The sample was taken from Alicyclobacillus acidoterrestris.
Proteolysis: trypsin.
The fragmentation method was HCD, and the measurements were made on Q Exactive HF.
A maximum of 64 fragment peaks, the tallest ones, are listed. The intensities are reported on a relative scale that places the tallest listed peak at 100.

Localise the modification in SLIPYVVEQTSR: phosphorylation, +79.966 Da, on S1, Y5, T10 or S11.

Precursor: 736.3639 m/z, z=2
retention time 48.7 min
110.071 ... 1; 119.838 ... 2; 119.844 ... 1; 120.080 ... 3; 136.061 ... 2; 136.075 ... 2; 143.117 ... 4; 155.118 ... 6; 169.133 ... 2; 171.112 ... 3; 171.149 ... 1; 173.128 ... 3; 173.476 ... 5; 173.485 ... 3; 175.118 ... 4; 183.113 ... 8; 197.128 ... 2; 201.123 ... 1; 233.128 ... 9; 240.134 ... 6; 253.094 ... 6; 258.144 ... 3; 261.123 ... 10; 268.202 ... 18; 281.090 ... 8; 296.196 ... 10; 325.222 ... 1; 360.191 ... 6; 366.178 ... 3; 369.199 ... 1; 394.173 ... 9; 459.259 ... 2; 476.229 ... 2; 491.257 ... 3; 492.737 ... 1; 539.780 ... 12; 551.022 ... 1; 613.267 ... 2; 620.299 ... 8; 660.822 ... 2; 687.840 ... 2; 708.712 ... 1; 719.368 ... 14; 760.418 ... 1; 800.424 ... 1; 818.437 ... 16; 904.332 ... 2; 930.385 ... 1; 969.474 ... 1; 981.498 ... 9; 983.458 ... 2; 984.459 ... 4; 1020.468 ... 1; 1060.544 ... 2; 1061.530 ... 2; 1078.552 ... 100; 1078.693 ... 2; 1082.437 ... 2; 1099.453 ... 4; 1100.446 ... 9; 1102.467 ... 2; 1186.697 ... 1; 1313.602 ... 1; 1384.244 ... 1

The modification must be on S1, not on Y5, to fit b3 at 394.173, y9^2+ at 539.780 and y9 at 1078.552. For y6 at 719.368, y7 at 818.437 and y9 at 1078.552, S1 gives a match and placement on T10 gives none. What is seen for y6 at 719.368, y7 at 818.437 and y9 at 1078.552 fits S1 and does not fit S11. S1 is the modified position, so the peptide reads S(+79.97)LIPYVVEQTSR.

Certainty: 99%
Labelled peaks:
y9	1078.552
y7	818.437
y6	719.368
y9^2+	539.780
int. PY	261.123
b3-H3PO4	296.196
b3	394.173
y8	981.498
int. PY-CO	233.128
y5	620.299
b2-H3PO4	183.113
b2	281.090
a2	253.094
y6^2+	360.191
y1	175.118
a3	366.178
y4	491.257
y9-NH3	1061.530
immonium Y	136.075
y9-H2O	1060.544
int. PYVV	459.259
y7-H2O	800.424